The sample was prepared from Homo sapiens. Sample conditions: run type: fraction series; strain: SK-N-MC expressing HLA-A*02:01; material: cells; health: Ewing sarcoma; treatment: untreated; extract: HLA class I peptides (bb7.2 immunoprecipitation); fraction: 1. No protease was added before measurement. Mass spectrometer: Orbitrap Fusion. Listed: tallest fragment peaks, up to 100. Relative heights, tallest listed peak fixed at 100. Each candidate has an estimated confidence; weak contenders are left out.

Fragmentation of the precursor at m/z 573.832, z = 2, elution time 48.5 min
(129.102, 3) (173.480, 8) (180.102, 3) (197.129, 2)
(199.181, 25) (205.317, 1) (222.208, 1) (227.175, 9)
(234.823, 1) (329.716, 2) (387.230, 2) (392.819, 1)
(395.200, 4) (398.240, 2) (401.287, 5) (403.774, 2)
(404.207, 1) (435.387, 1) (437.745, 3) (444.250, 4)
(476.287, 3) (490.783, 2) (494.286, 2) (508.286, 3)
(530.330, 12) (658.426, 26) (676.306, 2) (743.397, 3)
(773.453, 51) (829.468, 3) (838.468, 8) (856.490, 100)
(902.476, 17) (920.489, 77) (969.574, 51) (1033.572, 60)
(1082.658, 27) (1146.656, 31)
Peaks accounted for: 401.287: y3 +RLL | 530.330: y4 +E | 658.426: y5 +K | 329.716: y5²⁺ | 773.453: y6 +D | 387.230: y6²⁺ | 920.489: y7 +M[Oxidation] | 1033.572: y8 +L | 227.175: b2 +IL | 902.476: b7 | 508.286: b8²⁺ +L | 856.490: y7-CH4SO | 969.574: y8-CH4SO | 199.181: a2 | 1146.656: precursor
Candidate sequences:
#1 ILM[Oxidation]DKERLL - 99%
Formula: C50H91N13O15S; Share of listed intensity explained: 84%; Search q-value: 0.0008; From protein: Protein AATF (AATF, Q9NY61); Observed mass: 1145.649 Da; Order taken from the database: none